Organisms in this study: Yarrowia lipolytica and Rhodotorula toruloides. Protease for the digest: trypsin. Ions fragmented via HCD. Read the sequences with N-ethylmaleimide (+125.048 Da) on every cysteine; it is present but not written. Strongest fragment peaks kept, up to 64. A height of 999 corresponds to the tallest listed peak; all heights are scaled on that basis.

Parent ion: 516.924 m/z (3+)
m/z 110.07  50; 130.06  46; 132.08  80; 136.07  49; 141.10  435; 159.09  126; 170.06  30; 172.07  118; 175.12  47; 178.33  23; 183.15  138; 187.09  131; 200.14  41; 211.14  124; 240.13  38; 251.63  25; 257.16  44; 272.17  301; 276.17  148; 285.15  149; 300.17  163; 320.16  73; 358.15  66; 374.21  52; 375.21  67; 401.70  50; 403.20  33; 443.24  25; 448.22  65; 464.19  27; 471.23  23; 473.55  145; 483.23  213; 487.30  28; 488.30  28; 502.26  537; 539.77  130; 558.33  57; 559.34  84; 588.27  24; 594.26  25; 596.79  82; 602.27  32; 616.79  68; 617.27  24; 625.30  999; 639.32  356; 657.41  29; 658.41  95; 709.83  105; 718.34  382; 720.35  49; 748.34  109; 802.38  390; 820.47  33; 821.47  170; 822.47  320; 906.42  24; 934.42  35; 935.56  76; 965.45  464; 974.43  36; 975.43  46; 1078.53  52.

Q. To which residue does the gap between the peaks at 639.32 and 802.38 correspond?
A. Gap: 163.06 | Match: tyrosine (Y) | Residue mass: 163.06

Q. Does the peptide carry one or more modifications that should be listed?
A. Negative.

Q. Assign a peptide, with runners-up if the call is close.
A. LWGNIYYHPETR
Estimated confidence: 99%

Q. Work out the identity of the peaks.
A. {"175.12": "y1 +R", "276.17": "y2 +T", "502.26": "y4 +PE", "251.63": "y4²⁺", "639.32": "y5 +H", "320.16": "y5²⁺", "802.38": "y6 +Y", "401.70": "y6²⁺", "965.45": "y7 +Y", "483.23": "y7²⁺", "1078.53": "y8 +I", "539.77": "y8²⁺", "596.79": "y9²⁺ +N", "625.30": "y10²⁺ +G", "718.34": "y11²⁺ +W", "300.17": "b2 +LW", "471.23": "b4 +GN", "588.27": "y9-NH3²⁺", "616.79": "y10-NH3²⁺", "709.83": "y11-NH3²⁺", "272.17": "a2", "443.24": "a4", "172.07": "int GN", "285.15": "int GNI", "358.15": "int WGN", "448.22": "int GNIY", "464.19": "int YYH", "110.07": "immonium H", "136.07": "immonium Y", "159.09": "immonium W"}

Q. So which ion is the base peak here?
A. That peak, m/z 625.30, is y10²⁺: the last 10 residues (GNIYYHPETR), charge 2+.

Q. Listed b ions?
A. b2 and b4.

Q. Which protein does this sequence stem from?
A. RHTO0S09e07800g1_1 (RHTO0S_09e07800g, A0A061B441, Rhodotorula toruloides), residues 353 to 364 (not unique: other genes encoding it, 2).

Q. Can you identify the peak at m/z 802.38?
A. Peak m/z 802.38 -> y6: the last 6 residues (YHPETR), charge 1+.